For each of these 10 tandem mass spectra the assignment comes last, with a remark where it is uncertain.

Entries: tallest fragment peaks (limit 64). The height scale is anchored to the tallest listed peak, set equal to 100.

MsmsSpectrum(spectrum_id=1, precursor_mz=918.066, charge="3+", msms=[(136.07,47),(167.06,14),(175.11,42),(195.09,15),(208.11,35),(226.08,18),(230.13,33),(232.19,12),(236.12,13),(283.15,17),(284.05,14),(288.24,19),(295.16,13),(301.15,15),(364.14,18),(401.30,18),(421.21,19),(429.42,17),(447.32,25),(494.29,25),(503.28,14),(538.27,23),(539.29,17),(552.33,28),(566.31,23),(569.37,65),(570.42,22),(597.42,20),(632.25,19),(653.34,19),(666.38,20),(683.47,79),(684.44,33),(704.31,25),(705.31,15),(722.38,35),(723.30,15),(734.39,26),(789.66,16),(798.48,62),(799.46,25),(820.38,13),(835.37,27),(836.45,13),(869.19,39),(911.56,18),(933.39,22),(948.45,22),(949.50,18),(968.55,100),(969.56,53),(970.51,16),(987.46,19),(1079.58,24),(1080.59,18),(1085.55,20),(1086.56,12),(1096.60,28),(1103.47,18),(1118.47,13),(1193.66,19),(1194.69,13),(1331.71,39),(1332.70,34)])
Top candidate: TQAQHSS(ph)PGEMASS(ph)PQGLDNPALLR, probability 0.65; alternatively TQAQHSS(ph)PGEMAS(ph)SPQGLDNPALLR, probability 0.25; alternatively TQAQHS(ph)SPGEMASS(ph)PQGLDNPALLR, probability 0.05
The fragments leave the site open.
Marked peaks, assuming the first:
y1	175.11
b2	230.13
b3-H2O	283.15
y2	288.24
b3	301.15
y3	401.30
b10-H3PO4^2	503.28
a5	538.27
y5-NH3 or b10^2	552.33
b5	566.31
y5	569.37
y5 isotope	570.42
y11^2	597.42
b6	653.34
y6-NH3	666.38
y6	683.47
y6 isotope	684.44
b7-H3PO4	722.38
b7-H3PO4 isotope	723.30
y7	798.48
y7 isotope	799.46
y8	911.56
y9	968.55
y9 isotope	969.56
y10-NH3	1079.58
y10-NH3 isotope	1080.59
y10	1096.60
b10	1103.47
y11	1193.66
y11 isotope	1194.69

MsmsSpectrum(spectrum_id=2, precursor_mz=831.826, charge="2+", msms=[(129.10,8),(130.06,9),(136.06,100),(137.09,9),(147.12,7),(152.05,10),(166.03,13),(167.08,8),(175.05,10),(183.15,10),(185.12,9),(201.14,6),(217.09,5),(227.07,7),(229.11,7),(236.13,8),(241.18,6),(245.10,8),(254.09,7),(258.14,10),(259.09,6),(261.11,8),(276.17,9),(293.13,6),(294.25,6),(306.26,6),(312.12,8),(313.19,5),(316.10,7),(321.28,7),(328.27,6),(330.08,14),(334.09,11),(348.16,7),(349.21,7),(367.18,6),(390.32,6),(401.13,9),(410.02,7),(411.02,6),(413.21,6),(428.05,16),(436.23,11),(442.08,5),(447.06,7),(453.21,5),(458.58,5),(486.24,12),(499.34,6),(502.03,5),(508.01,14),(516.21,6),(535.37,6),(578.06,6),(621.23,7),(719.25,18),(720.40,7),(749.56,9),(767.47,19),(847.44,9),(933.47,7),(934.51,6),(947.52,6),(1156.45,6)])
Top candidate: S(ph)PSLS(ph)PS(ph)PPSPIEK, probability 0.40; alternatively S(ph)PSLS(ph)PSPPS(ph)PIEK, probability 0.25; alternatively SPS(ph)LS(ph)PS(ph)PPSPIEK, probability 0.15; alternatively SPS(ph)LS(ph)PSPPS(ph)PIEK, probability 0.10
The fragments leave the site open.
Marked peaks, assuming the first:
y1-H2O	129.10
y1-NH3	130.06
y1	147.12
b3-H3PO4	254.09
y2-H2O	258.14
y2	276.17
b3-H2O	334.09
b4-H3PO4	367.18
b4-H2O	447.06
y4	486.24
y9^2	516.21
y7-H2O	749.56
y7	767.47
y9-H3PO4	933.47

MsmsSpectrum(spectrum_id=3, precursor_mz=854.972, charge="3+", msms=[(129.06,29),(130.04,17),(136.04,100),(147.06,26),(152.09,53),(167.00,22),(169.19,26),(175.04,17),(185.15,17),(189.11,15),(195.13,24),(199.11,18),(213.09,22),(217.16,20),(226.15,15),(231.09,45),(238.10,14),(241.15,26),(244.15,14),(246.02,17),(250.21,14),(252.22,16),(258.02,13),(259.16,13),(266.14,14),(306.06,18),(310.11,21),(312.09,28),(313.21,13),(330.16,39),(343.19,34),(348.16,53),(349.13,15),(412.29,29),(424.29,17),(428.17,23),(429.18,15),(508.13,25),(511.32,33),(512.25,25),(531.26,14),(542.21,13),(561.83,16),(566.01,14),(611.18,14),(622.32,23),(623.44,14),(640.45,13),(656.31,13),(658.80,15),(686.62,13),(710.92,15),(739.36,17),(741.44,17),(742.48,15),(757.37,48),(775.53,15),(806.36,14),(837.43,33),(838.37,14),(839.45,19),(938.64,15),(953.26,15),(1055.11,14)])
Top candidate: EES(ph)EDDQNHSDEDNTEVS(ph)PVK, probability 0.50; alternatively EESEDDQNHS(ph)DEDNTEVS(ph)PVK, probability 0.45
The fragments leave the site open.
Marked peaks, assuming the first:
y1-H2O	129.06
y1	147.06
a2	231.09
y2	246.02
b2	259.16
y3	343.19
y4-H3PO4	412.29
y5-H3PO4	511.32
y6-H3PO4	640.45
b12-H2O^2	739.36
y7-H3PO4	741.44
y7	839.45
y8	953.26

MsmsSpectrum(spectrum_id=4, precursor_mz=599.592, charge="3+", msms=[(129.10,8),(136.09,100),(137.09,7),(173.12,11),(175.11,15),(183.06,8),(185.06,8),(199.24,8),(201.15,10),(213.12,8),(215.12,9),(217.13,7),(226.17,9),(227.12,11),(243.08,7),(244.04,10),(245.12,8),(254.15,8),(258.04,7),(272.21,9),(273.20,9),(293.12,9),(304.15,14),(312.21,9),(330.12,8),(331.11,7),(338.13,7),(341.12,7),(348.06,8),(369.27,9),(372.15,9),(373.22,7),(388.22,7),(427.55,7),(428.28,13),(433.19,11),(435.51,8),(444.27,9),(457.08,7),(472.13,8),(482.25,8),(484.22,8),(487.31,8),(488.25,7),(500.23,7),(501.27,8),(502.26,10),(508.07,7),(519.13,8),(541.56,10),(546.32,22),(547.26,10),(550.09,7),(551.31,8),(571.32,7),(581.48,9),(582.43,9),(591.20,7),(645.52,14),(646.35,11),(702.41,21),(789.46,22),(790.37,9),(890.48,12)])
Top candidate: DSSS(ph)LSSYTSGVLEER, probability 0.45; alternatively DS(ph)SSLSSYTSGVLEER, probability 0.20; alternatively DSSSLS(ph)SYTSGVLEER, probability 0.15; alternatively DSS(ph)SLSSYTSGVLEER, probability 0.10
The fragments leave the site open.
Marked peaks, assuming the first:
imm. Y	136.09
y1	175.11
b2-H2O	185.06
y3^2	217.13
y2	304.15
y3	433.19
b4	457.08
b5-H3PO4	472.13
y4	546.32
y4 isotope	547.26
y5	645.52
y6	702.41
y7	789.46
y7 isotope	790.37
y8	890.48

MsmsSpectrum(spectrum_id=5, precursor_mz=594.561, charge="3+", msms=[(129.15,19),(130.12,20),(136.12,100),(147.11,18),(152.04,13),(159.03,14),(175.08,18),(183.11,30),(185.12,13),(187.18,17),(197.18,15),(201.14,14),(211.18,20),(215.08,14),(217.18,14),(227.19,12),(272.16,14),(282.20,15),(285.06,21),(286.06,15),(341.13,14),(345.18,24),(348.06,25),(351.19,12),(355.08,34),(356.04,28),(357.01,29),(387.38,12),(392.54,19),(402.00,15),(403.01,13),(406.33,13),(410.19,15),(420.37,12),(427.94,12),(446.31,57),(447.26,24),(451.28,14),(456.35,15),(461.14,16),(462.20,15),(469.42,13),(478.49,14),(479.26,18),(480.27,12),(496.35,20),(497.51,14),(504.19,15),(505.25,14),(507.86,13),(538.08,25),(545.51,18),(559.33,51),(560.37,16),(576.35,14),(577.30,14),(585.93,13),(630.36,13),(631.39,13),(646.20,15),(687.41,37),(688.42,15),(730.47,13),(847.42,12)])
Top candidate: GSHS(ph)QS(ph)SS(ph)PGALTLGR, probability 0.30; alternatively GSHS(ph)QSS(ph)S(ph)PGALTLGR, probability 0.25; alternatively GSHSQS(ph)S(ph)S(ph)PGALTLGR, probability 0.10; alternatively GSHS(ph)QS(ph)S(ph)SPGALTLGR, probability 0.10
The fragments leave the site open.
Marked peaks, assuming the first:
y1	175.08
y2-NH3	215.08
b3	282.20
y3	345.18
y4	446.31
y5	559.33
y5 isotope	560.37
y6	630.36
b6-H3PO4	646.20
y7	687.41
y7 isotope	688.42

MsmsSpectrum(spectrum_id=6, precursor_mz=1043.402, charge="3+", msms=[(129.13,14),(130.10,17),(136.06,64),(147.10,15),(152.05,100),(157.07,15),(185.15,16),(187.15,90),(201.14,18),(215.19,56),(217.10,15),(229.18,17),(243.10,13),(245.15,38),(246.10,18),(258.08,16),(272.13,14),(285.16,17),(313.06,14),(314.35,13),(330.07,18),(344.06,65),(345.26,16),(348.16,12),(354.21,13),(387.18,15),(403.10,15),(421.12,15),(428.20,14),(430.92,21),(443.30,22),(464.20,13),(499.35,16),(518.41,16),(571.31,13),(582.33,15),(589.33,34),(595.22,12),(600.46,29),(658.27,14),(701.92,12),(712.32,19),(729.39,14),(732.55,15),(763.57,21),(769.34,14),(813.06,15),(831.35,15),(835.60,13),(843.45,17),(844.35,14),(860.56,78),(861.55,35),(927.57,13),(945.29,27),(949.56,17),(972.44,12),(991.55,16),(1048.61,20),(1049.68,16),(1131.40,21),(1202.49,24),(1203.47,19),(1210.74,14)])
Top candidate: no reliable match

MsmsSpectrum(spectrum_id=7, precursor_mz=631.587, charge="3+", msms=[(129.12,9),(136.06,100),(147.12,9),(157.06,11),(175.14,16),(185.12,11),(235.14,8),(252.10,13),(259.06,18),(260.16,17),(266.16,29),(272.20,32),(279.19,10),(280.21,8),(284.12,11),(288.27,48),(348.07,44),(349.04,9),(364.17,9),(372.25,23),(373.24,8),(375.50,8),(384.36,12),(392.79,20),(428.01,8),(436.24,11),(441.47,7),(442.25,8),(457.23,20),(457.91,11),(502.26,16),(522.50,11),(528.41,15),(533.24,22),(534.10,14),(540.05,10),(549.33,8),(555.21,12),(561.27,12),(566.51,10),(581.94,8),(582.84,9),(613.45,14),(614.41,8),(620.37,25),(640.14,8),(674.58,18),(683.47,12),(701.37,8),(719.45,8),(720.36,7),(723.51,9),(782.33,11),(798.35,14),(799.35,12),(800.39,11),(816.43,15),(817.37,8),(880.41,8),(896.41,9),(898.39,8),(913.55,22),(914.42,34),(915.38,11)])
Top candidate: NHS(ph)GS(ph)RT(ph)PPVALSSSR, probability 0.99
Marked peaks:
y1	175.14
b2-NH3	235.14
b2	252.10
y4	436.24
b7-H3PO4^2	441.47
y9^2	457.23
y5	549.33
y6	620.37
y7	719.45
y8 or b14^2	816.43
y9	913.55

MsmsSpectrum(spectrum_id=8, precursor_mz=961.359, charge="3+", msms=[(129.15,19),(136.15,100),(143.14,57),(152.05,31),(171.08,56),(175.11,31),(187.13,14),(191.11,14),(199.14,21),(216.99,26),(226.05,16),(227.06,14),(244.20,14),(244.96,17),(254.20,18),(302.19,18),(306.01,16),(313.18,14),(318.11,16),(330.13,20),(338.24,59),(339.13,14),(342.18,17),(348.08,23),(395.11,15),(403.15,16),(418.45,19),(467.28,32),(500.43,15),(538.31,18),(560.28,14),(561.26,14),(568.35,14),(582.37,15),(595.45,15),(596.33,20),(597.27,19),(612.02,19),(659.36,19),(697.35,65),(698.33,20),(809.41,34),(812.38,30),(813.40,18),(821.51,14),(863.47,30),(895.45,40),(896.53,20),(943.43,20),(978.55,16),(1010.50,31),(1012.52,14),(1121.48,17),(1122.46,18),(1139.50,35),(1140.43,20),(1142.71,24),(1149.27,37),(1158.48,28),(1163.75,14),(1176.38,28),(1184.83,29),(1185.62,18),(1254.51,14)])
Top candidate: no peptide assigned

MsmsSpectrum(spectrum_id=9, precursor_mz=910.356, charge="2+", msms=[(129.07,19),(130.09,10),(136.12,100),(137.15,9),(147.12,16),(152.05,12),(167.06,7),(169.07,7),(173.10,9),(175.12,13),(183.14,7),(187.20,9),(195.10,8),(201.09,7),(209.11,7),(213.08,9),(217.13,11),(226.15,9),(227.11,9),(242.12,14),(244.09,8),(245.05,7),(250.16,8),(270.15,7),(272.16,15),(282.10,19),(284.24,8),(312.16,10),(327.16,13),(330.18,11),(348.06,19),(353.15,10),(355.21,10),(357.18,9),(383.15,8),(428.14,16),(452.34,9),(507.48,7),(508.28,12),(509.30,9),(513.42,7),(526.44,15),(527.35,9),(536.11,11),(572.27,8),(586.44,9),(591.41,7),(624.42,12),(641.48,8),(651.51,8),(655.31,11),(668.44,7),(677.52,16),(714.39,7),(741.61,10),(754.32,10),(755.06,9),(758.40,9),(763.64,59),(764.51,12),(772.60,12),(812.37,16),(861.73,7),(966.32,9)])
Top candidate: unknown

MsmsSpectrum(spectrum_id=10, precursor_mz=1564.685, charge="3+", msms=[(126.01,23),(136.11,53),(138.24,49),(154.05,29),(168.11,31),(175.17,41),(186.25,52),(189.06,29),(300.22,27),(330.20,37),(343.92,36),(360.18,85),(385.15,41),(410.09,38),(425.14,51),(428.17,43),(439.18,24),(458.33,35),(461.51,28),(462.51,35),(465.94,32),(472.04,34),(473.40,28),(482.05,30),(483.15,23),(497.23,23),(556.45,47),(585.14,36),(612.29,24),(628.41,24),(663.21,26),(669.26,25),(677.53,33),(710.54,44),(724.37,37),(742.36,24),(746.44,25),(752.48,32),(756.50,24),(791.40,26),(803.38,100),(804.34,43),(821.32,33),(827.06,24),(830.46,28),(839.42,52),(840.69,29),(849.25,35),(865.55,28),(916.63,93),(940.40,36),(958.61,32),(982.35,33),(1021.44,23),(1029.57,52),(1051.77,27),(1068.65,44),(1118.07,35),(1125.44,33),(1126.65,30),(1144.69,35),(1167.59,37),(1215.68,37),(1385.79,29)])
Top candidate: no peptide assigned

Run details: The origin of the sample is Mus musculus. The measurements were made on Orbitrap Fusion Lumos. Expect fragment mass errors of up to 0.5 m/z.